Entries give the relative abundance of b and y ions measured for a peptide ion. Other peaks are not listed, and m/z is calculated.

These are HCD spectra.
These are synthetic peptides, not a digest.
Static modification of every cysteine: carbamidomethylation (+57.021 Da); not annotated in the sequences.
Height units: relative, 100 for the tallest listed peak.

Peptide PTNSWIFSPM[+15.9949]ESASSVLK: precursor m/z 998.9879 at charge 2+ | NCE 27
147.113	4	y1
199.108	6	b2
260.197	10	y2
313.151	17	b3
400.183	27	b4
446.297	3	y4
533.329	7	y5
586.262	37	b5
604.366	6	y6
691.398	4	y7
699.346	37	b6
846.414	21	b7
933.446	13	b8
967.477	13	y9
1064.529	61	y10
1151.561	67	y11
1298.630	100	y12
1411.714	51	y13
1597.793	14	y14
1684.825	6	y15

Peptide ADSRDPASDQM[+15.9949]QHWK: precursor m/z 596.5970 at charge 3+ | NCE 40
147.113	27	y1
187.071	18	b2
273.119	30	b5++
321.646	17	b6++
333.192	61	y2
357.164	4	b7++
430.204	16	b4
470.251	33	y3
494.719	3	y7++
545.231	100	b5
598.310	5	y4
642.284	32	b6
713.321	39	b7
745.345	5	y5
800.353	14	b8
915.380	48	b9
1043.439	10	b10
1075.463	4	y8

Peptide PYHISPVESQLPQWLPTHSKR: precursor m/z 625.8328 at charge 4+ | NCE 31
175.119	4	y1
261.123	1	b2
264.156	1	y4++
299.653	1	b5++
303.214	1	y2
348.179	11	b6++
363.206	4	y6++
390.246	2	y3
397.713	2	b7++
398.182	3	b3
417.232	6	y10+++
419.748	1	y7++
454.926	1	y11+++
462.235	5	b8++
505.751	3	b9++
511.266	4	b4
512.788	2	y8++
527.305	2	y4
569.780	3	b10++
576.817	4	y9++
598.298	9	b5
625.344	100	y10++
628.353	2	y5
681.886	5	y11++
695.351	2	b6
725.405	27	y6
745.915	1	y12++
747.403	1	y19+++
789.431	3	y13++
794.420	5	b7
838.489	7	y7
853.952	3	y14++
923.462	4	b8
1010.494	1	b9
1024.569	10	y8
1138.553	5	b10
1152.627	1	y9
1249.680	4	y10
1251.637	1	b11

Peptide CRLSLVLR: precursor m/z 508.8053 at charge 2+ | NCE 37
175.119	100	y1
288.203	9	y2
317.139	12	b2
387.271	10	y3
428.790	3	y7++
430.223	2	b3
500.355	8	y4
517.255	10	b4
587.388	46	y5
630.339	45	b5
700.472	62	y6
729.408	57	b6
842.492	21	b7

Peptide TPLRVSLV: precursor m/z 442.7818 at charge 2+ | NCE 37
118.086	66	y1
199.108	12	b2
231.170	15	y2
234.650	6	b4++
284.184	4	b5++
312.192	3	b3
318.202	1	y3
327.700	7	b6++
392.258	11	y7++
468.293	26	b4
567.361	11	b5
573.372	33	y5
654.393	58	b6
686.456	100	y6
767.477	13	b7
783.509	77	y7

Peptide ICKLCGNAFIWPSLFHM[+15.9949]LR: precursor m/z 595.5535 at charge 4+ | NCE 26
175.119	9	y1
274.122	12	b2
401.543	6	y9+++
416.729	4	y6++
459.220	17	b8++
460.245	5	y7++
508.771	99	y8++
532.754	17	b9++
572.297	10	y4
601.811	100	y9++
658.353	52	y10++
702.697	9	y17+++
719.366	15	y5
731.887	36	y11++
756.041	38	y18+++
767.405	11	y12++
832.450	5	y6
917.433	11	b8
1016.535	30	y8
1064.502	16	b9
1177.586	5	b10

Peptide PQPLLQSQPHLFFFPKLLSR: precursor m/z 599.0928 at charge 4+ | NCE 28
175.119	1	y1
226.119	52	b2
262.151	1	y2
357.237	3	y6++
375.235	2	y3
436.255	2	b4
488.319	4	y4
501.294	4	y12+++
549.340	3	b5
572.991	1	y14+++
615.677	1	y15+++
634.382	4	y10++
653.372	8	y16+++
691.067	2	y17+++
702.911	2	y11++
713.467	8	y6
723.417	100	y18+++
751.438	20	y12++
767.414	1	b13++
815.467	1	y13++
840.948	3	b14++
858.983	11	y14++
923.012	7	y15++
979.554	16	y16++
1007.604	2	y8
1036.096	3	y17++
1154.672	4	y9
1267.756	1	y10

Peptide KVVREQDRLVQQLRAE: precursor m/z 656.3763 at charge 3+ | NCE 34
148.060	93	y1
219.098	28	y2
228.171	11	b2
375.199	9	y3
428.238	4	b7++
483.340	6	b4
488.283	7	y4
506.288	38	b8++
556.830	100	y9++
562.830	6	b9++
612.365	19	b10++
612.383	19	b5
616.341	24	y5
676.394	27	b11++
678.373	25	y11++
740.423	32	b12++
740.441	32	b6
742.894	24	y12++
744.400	44	y6
796.965	15	b13++
843.468	16	y7
855.468	37	b7
956.552	14	y8

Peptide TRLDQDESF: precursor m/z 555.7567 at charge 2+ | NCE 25
166.086	66	y1
253.118	68	y2
258.156	5	b2
365.180	6	b6++
371.240	3	b3
382.161	1	y3
429.701	12	b7++
473.217	18	b8++
486.267	10	b4
497.188	1	y4
614.326	18	b5
625.246	1	y5
729.353	27	b6
853.357	2	y7
858.395	100	b7
945.427	77	b8